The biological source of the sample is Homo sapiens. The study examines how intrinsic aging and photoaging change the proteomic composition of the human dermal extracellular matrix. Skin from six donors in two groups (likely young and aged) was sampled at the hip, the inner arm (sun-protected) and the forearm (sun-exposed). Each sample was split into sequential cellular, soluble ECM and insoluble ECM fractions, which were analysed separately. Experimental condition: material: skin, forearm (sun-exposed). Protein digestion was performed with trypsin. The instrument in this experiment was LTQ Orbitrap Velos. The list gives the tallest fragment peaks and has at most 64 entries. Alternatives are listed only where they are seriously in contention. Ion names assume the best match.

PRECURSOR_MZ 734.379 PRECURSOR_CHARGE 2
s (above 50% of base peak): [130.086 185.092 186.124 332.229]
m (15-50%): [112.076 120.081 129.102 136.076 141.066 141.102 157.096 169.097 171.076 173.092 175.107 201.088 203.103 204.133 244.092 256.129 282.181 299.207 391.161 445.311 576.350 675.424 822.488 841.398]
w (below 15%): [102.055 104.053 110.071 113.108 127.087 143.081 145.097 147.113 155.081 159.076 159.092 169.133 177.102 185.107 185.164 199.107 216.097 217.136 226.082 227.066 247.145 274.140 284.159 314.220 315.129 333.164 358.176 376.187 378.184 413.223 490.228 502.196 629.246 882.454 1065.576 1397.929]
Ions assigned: 102.055 immonium E | 104.053 immonium M | 120.081 immonium F | 129.102 y1-H2O | 130.086 y1-NH3 | 145.097 internal TA-CO | 147.113 y1 | 155.081 internal TA-H2O | 173.092 internal TA | 175.107 a2 | 185.092 b2-H2O | 201.088 internal AE | 203.103 b2 | 216.097 internal EN-CO | 226.082 internal EN-H2O | 244.092 internal EN | 247.145 internal FV | 256.129 b3-H2O | 274.140 b3 | 299.207 internal LK(cam) | 314.220 y2-H2O | 315.129 internal AEN | 332.229 y2 | 358.176 internal EFV-H2O | 376.187 internal EFV | 378.184 internal FVM | 391.161 internal NEF | 445.311 y3 | 490.228 internal NEFV | 576.350 y4 | 629.246 b6-NH3 | 675.424 y5 | 822.488 y6 | 1065.576 y8
Candidate: TTAENEFVMLK(cam)K [likely]
Neutral mass: 1466.743 Da